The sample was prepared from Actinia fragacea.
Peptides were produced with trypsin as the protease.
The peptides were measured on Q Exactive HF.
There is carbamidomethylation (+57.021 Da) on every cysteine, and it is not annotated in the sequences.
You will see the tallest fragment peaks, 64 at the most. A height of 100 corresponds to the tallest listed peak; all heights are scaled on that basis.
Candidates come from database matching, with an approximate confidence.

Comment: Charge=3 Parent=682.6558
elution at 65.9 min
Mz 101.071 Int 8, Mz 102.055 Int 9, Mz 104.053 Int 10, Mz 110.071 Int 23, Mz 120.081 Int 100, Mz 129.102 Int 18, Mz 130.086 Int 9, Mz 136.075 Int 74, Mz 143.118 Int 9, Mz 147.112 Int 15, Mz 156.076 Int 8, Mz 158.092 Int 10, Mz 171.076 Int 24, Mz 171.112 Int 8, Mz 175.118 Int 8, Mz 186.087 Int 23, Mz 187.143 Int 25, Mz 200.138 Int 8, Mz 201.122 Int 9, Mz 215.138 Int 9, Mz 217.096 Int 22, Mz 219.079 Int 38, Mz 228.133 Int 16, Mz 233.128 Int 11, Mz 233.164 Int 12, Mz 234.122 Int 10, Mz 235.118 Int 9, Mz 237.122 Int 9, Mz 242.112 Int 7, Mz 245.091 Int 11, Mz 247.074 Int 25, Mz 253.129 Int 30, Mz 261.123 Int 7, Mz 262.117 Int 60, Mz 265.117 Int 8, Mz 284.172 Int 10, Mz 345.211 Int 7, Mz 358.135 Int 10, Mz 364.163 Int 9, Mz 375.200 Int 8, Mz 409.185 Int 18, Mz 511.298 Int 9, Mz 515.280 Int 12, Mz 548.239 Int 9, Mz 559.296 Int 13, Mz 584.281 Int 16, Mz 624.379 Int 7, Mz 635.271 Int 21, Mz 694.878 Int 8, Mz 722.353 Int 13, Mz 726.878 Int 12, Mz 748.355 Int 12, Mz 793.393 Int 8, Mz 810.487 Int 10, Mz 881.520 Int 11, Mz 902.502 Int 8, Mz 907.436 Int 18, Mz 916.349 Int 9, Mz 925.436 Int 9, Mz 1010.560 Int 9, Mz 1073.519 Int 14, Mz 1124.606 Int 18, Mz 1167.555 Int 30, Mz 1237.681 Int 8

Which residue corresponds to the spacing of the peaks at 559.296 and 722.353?
Measured gap 163.057 versus residue mass 163.063: a match to tyrosine (Y).

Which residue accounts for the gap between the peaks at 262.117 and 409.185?
That is a gap of 147.068, so it matches phenylalanine (F) (residue mass 147.068).

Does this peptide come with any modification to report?
No reportable modification.

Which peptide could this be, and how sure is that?
FNFLNAGDPYNAYFQHK 0.99

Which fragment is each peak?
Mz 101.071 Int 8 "immonium Q", Mz 102.055 Int 9 "?", Mz 104.053 Int 10 "?", Mz 110.071 Int 23 "immonium H", Mz 120.081 Int 100 "immonium F", Mz 129.102 Int 18 "y1-H2O", Mz 130.086 Int 9 "y1-NH3", Mz 136.075 Int 74 "immonium Y", Mz 143.118 Int 9 "?", Mz 147.112 Int 15 "y1", Mz 156.076 Int 8 "?", Mz 158.092 Int 10 "internal NA-CO", Mz 171.076 Int 24 "?", Mz 171.112 Int 8 "?", Mz 175.118 Int 8 "?", Mz 186.087 Int 23 "internal NA", Mz 187.143 Int 25 "?", Mz 200.138 Int 8 "internal LN-CO", Mz 201.122 Int 9 "?", Mz 215.138 Int 9 "?", Mz 217.096 Int 22 "?", Mz 219.079 Int 38 "?", Mz 228.133 Int 16 "internal LN", Mz 233.128 Int 11 "internal PY-CO", Mz 233.164 Int 12 "?", Mz 234.122 Int 10 "a2", Mz 235.118 Int 9 "?", Mz 237.122 Int 9 "?", Mz 242.112 Int 7 "?", Mz 245.091 Int 11 "b2-NH3", Mz 247.074 Int 25 "?", Mz 253.129 Int 30 "?", Mz 261.123 Int 7 "internal PY", Mz 262.117 Int 60 "b2", Mz 265.117 Int 8 "?", Mz 284.172 Int 10 "y2", Mz 345.211 Int 7 "?", Mz 358.135 Int 10 "internal NAGD", Mz 364.163 Int 9 "?", Mz 375.200 Int 8 "internal NFL", Mz 409.185 Int 18 "b3", Mz 511.298 Int 9 "?", Mz 515.280 Int 12 "?", Mz 548.239 Int 9 "?", Mz 559.296 Int 13 "y4", Mz 584.281 Int 16 "y9++", Mz 624.379 Int 7 "?", Mz 635.271 Int 21 "?", Mz 694.878 Int 8 "?", Mz 722.353 Int 13 "y5", Mz 726.878 Int 12 "?", Mz 748.355 Int 12 "?", Mz 793.393 Int 8 "y6", Mz 810.487 Int 10 "?", Mz 881.520 Int 11 "?", Mz 902.502 Int 8 "?", Mz 907.436 Int 18 "y7", Mz 916.349 Int 9 "?", Mz 925.436 Int 9 "?", Mz 1010.560 Int 9 "?", Mz 1073.519 Int 14 "?", Mz 1124.606 Int 18 "?", Mz 1167.555 Int 30 "y9", Mz 1237.681 Int 8 "?"

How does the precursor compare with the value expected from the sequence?
The theoretical value, m/z 682.6550, yields a relative error of +1.2 ppm.

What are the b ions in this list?
b2 and b3.